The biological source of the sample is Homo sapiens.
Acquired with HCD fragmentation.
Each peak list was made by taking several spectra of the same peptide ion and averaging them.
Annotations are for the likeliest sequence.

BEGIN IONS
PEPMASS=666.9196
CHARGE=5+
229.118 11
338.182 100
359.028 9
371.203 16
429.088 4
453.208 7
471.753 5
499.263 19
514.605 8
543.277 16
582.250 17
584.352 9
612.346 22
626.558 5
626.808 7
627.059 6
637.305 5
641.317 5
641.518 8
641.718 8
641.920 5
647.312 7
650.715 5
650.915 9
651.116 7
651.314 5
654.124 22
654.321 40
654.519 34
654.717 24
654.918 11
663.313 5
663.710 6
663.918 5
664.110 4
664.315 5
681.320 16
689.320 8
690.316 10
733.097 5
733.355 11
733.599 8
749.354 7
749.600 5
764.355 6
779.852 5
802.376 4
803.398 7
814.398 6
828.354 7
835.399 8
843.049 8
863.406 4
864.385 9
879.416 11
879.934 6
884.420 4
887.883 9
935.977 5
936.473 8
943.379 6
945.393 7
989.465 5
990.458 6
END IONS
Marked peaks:
y2: 338.18
y3: 453.21
y4: 582.25
y5: 681.32
y6: 828.35
y7: 943.38
y21^3+: 864.39
b3: 371.20
b4: 499.26
b5: 612.35
b8^2+: 471.75
b13^3+: 514.61
b16^2+: 935.98
y6-CH4SO: 764.36
a5: 584.35
precursor-CH4SO^5+: 654.12
precursor-H2O^5+: 663.31
precursor-CH4SO^5+ isotope: 654.32
precursor-CH4SO^5+ 2nd isotope: 654.52
precursor-CH4SO^5+ 3rd isotope: 654.72
b16^2+ isotope: 936.47
Candidates, best first:
- RVDQLKSDQSRLDSELKNM(ox)QDM(ox)VEDYR (0.99)
Elemental formula: C135H224N42O52S2; Calculated mass: 3329.5616 Da; Cleavages seen: 13 of 26; From protein: Keratin, type II cytoskeletal 1 (KRT1, P04264)